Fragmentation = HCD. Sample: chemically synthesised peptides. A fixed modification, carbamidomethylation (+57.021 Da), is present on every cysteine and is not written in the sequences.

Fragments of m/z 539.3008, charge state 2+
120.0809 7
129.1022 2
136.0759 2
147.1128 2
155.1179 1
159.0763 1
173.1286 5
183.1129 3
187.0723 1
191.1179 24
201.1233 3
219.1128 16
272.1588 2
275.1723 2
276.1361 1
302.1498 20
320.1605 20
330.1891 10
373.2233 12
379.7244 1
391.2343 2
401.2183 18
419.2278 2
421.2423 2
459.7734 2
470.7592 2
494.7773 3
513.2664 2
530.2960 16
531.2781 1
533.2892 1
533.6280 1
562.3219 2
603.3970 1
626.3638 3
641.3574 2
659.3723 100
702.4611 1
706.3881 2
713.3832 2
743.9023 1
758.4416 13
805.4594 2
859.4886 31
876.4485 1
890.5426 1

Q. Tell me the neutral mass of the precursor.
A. 1076.587 Da [(m/z − 1.00728) × 2].

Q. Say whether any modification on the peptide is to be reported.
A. No, none.

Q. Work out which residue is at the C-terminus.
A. Lysine (K).

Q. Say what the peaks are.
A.
m/z 120.08: imm. F
m/z 129.10: y1-H2O
m/z 147.11: y1
m/z 173.13: internal TV-CO
m/z 183.11: internal TV-H2O
m/z 191.12: a2
m/z 201.12: internal TV
m/z 219.11: b2
m/z 275.17: y2
m/z 302.15: b3-H2O
m/z 320.16: b3
m/z 330.19: y6++
m/z 379.72: y7++
m/z 391.23: a4
m/z 401.22: b4-H2O
m/z 419.23: b4
m/z 421.24: y8-H2O++
m/z 494.78: y9-H2O++
m/z 513.27: internal PSSLQ
m/z 530.30: parent-H2O++
m/z 562.32: y5
m/z 641.36: y6-H2O
m/z 659.37: y6
m/z 758.44: y7
m/z 859.49: y8

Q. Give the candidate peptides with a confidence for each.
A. AFTVPSSLQK (0.99)

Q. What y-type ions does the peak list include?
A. y1, y2, y5, y6, y7 and y8.

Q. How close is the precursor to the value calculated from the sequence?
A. Computed m/z 539.3006, giving +0.4 ppm error.